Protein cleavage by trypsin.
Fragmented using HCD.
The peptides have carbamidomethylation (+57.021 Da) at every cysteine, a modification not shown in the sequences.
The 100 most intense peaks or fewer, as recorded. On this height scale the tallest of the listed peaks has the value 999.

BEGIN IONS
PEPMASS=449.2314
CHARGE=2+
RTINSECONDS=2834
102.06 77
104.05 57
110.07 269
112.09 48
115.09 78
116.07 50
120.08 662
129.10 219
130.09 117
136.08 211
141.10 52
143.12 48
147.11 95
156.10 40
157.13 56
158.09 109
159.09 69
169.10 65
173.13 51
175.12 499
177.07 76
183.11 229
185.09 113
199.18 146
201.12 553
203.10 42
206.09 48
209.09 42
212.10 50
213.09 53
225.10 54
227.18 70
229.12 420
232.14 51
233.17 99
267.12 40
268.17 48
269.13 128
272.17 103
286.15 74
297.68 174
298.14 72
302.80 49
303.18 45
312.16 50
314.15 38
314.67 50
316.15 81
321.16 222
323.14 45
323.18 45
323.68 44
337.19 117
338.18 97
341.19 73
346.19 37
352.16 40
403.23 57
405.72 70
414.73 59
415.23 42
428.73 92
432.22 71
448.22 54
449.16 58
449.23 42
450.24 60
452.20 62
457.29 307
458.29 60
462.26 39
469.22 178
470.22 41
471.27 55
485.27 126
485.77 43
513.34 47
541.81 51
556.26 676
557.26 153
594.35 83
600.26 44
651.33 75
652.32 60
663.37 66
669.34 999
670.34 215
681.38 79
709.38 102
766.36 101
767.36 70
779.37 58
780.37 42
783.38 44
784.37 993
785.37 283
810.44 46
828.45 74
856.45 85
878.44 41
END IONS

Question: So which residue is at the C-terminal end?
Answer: That is arginine (R).

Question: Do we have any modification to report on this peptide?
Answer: The answer is no.

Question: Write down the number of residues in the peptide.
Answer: 7 amino acid residues.

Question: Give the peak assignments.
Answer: [(175.12, "y1"), (338.18, "y2"), (469.22, "y3"), (556.26, "y4"), (669.34, "y5"), (784.37, "y6"), (229.12, "b2"), (158.09, "y1-NH3"), (321.16, "y2-NH3"), (452.20, "y3-NH3"), (651.33, "y5-H2O"), (652.32, "y5-NH3"), (766.36, "y6-H2O"), (201.12, "a2"), (298.14, "int DLS-H2O"), (316.15, "int DLS"), (104.05, "imm(M)"), (112.09, "imm(R-NH3)"), (136.08, "imm(Y)"), (470.22, "y3 iso1"), (557.26, "y4 iso1"), (670.34, "y5 iso1"), (767.36, "y6-H2O iso1"), (785.37, "y6 iso1")]

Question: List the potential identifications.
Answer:
#1 IDLSMYR	0.99

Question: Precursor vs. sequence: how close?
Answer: theoretical_mz=449.2286; error=+6.3 ppm.